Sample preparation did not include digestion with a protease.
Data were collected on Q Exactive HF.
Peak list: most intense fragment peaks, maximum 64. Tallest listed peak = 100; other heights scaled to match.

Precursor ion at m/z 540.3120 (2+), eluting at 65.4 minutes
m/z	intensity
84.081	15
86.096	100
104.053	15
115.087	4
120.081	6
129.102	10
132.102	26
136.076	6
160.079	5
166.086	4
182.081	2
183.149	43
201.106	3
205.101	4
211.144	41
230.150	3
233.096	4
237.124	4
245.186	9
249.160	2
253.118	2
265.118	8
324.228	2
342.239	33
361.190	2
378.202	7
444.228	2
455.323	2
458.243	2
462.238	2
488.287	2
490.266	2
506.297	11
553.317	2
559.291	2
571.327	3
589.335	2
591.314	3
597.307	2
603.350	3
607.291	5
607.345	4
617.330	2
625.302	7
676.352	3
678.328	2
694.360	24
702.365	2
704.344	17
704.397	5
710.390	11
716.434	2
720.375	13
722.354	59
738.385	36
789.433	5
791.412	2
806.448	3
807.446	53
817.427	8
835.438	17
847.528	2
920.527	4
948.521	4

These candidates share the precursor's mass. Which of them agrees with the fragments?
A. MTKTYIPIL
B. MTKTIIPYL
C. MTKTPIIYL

Option A, MTKTYIPIL. Series b and y, matched ions: 12 for A, 6 for B and 7 for C.

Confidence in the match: 99%
Peak labels: 132.10 = y1 | 245.19 = y2 | 342.24 = y3 | 455.32 = y4 | 847.53 = y7 | 233.10 = b2 | 361.19 = b3 | 462.24 = b4 | 625.30 = b5 | 738.39 = b6 | 835.44 = b7 | 948.52 = b8 | 324.23 = y3-H2O | 444.23 = b4-H2O | 607.29 = b5-H2O | 720.38 = b6-H2O | 817.43 = b7-H2O | 205.10 = a2 | 597.31 = a5 | 710.39 = a6 | 807.45 = a7 | 920.53 = a8 | 183.15 = internal IP-CO | 211.14 = internal IP | 230.15 = internal TK | 237.12 = internal TY-CO | 265.12 = internal TY | 378.20 = internal TYI | 506.30 = internal KTYI | 84.08 = K-NH3 immonium | 86.10 = L/I immonium | 104.05 = M immonium | 136.08 = Y immonium